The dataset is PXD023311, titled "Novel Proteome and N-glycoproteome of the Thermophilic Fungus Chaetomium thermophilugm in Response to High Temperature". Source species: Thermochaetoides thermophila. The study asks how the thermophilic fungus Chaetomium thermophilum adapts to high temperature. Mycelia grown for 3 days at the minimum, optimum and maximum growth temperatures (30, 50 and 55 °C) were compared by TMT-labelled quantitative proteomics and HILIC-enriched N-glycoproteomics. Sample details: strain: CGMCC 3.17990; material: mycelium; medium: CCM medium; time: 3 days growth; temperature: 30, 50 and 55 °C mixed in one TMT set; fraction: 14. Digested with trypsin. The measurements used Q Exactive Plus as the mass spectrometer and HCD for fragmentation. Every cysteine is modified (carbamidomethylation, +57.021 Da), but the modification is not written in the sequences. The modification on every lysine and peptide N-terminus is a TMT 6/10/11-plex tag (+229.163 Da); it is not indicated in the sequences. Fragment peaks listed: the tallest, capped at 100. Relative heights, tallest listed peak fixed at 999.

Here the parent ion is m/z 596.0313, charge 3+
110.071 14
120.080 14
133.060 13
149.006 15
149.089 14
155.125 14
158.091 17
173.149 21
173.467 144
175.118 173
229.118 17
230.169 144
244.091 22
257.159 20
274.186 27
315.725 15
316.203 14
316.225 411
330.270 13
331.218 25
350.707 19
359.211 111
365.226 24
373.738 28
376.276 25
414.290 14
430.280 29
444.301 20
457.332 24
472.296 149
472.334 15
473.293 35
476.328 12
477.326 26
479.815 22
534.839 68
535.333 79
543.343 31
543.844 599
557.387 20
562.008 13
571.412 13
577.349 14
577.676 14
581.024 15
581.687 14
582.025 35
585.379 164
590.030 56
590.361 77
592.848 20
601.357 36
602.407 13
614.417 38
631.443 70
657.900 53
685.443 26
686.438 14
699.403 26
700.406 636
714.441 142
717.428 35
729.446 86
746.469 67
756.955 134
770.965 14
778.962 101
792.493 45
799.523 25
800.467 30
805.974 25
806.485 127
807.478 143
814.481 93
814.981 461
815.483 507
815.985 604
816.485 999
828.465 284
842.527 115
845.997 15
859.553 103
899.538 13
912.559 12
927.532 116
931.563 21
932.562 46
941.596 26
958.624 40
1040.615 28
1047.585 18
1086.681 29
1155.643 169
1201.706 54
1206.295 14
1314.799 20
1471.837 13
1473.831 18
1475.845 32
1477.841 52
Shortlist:
#1 ELIDQVLDKVR, probability 99%
Modifications: only the fixed ones
Calculated mass: 1785.0766 Da
Observed mass: 1785.072 Da
Annotated peaks:
mz,ion
175.12,y1
274.19,y2
631.44,y3
316.23,y3++
746.47,y4
373.74,y4++
859.55,y5
430.28,y5++
958.62,y6
479.82,y6++
1086.68,y7
543.84,y7++
1201.71,y8
601.36,y8++
1314.80,y9
657.90,y9++
714.44,y10++
359.21,b1
472.30,b2
585.38,b3
700.41,b4
828.47,b5
927.53,b6
1040.62,b7
1155.64,b8
756.96,b9++
806.49,b10++
158.09,y1-NH3
257.16,y2-NH3
614.42,y3-NH3
729.45,y4-NH3
365.23,y4-NH3++
842.53,y5-NH3
941.60,y6-NH3
534.84,y7-H2O++
535.33,y7-NH3++
592.85,y8-NH3++
331.22,a1
444.30,a2
557.39,a3
800.47,a5
899.54,a6
590.03,p-H2O+++
590.36,p-NH3+++
229.12,internal-ID
244.09,internal-DQ
457.33,internal-KV
473.29,internal-DK
685.44,internal-VLDK
230.17,cleaved tag